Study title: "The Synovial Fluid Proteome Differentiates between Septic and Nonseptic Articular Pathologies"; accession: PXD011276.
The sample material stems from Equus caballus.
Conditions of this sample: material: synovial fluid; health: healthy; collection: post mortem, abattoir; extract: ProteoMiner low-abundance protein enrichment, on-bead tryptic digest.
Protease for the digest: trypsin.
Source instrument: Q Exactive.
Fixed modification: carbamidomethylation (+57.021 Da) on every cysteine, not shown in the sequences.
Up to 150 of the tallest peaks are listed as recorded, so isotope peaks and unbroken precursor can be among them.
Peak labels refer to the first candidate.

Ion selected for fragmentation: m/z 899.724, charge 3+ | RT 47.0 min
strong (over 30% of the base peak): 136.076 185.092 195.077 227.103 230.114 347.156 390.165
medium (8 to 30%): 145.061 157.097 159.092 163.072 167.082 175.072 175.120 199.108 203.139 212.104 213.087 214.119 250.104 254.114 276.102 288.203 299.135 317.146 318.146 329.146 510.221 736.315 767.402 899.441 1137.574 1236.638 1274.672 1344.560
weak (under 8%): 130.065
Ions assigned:
y2: 163.072
y3: 250.104
y4: 347.156
y5: 510.221
y7: 736.315
b2: 230.114
b3: 317.146
y2-H2O: 145.061
y4-H2O: 329.146
b2-H2O: 212.104
b2-NH3: 213.087
b3-H2O: 299.135
int. GV: 157.097
int. PS-H2O: 167.082
int. SS: 175.072
int. PS: 185.092
int. PE-CO: 199.108
int. PE: 227.103
int. SMG: 276.102
int. PEY: 390.165
imm Y: 136.076
Best candidate: TQSMGLGSDGFTDSHHFGVPEYPSSG
Est. probability: 90%
Could also be: none
Calculated mass: 2696.1449 Da
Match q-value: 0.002
Neutral mass: 2696.150 Da
Order taken from the database: T1-Q2, M4-V19, P20-E21, S25-G26